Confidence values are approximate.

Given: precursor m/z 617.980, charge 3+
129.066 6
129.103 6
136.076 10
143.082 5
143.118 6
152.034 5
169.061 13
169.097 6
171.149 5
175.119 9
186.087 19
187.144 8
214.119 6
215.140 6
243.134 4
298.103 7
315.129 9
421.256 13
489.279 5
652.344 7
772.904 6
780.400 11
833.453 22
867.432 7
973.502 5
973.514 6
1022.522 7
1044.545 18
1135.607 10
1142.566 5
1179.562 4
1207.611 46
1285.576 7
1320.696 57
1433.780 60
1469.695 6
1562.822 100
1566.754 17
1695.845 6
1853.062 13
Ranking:
  AAALAAGFPNTSGAYSLNR | probable
Mods: none
Molecular formula: C81H126N24O26
Theoretical neutral mass: 1850.9275 Da
Matched intensity: 11%
Protein match: 3-ketoacyl-CoA thiolase (SMACR_07268, A0A8S8ZS70)
Location: 94-112
Organism: Sordaria macrospora
Precursor neutral mass: 1850.918 Da
Order not shown by the fragments: L4-T11, G13-A14, S16-N18
Annotation:
m/z 175.12: y1
m/z 489.28: y4
m/z 652.34: y5
m/z 780.40: y7
m/z 867.43: y8
m/z 143.08: b2
m/z 214.12: b3
m/z 136.08: imm Y

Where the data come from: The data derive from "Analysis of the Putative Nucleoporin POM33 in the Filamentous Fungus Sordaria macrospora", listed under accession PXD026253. Source species: Sordaria macrospora. Recorded for this sample: material: mycelium; medium: biomalt maize medium (BMM), liquid; time: 3 days growth; extract: anti-TagRFP-T pulldown, in-gel tryptic digest. Peptides were produced with trypsin as the protease. The instrument in this experiment was Q Exactive HF. The peak lists were processed by MaxQuant, which moves fragments of known charge to their 1+ m/z.